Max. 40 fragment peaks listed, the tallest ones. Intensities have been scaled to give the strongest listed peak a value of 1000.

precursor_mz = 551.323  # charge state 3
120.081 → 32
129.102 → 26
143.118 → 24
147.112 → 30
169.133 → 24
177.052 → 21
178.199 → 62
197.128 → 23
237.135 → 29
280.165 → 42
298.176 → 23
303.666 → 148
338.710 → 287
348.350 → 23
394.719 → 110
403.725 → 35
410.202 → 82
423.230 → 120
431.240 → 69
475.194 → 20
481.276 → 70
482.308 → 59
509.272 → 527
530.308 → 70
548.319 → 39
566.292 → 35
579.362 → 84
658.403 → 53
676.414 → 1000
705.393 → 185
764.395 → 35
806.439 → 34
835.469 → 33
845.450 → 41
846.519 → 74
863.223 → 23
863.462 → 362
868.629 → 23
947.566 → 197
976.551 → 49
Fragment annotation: y6 (676.41) | b6 (509.27) | b10 (863.46) | y6(2+) (338.71) | y9 (947.57) | b8 (705.39) | y5 (579.36) | b5 (410.20) | y8 (846.52) | a6 (481.28) | PPHVV internal (530.31) | PPHV internal (431.24) | y4 (482.31) | b11 (976.55) | PVT-H2O internal (280.17) | b10-H2O (845.45) | b9 (806.44) | a10 (835.47) | y1 (147.11) | HV internal (237.14) | y1-H2O (129.10) | VP-CO internal (169.13) | VP internal (197.13) | PVT internal (298.18)
ID: PPSGAVPVTGIPPHVVK, 0.99
Modified residues: none; Calculated mass: 1650.9457 Da; Explained intensity: 81%; Bond coverage: 9 of 16; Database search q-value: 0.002; Source protein: Ras GTPase-activating protein-binding protein 1 (G3BP1, Q13283); Residues: 260-276; Taxon: Homo sapiens; Measured neutral mass: 1650.947 Da; Order not shown by the fragments: P1-A5, P7-V8, H14-V16

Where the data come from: The study covers Homo sapiens and Rattus norvegicus. Sample details: strain: H9c2; material: cardiomyoblast cells, GFP-Trap eluate gel band; genotype: overexpression of human EGFP-G3BP1 (adenovirus); dose: MOI 50; time: 24 h after transduction; medium: DMEM with 10% fetal bovine serum; extract: GFP-Trap pull-down, in-gel trypsin digest; fraction: gel bands a-b (~79 kDa doublet). Digested with trypsin. Instrument and fragmentation method: Orbitrap Fusion Lumos, HCD.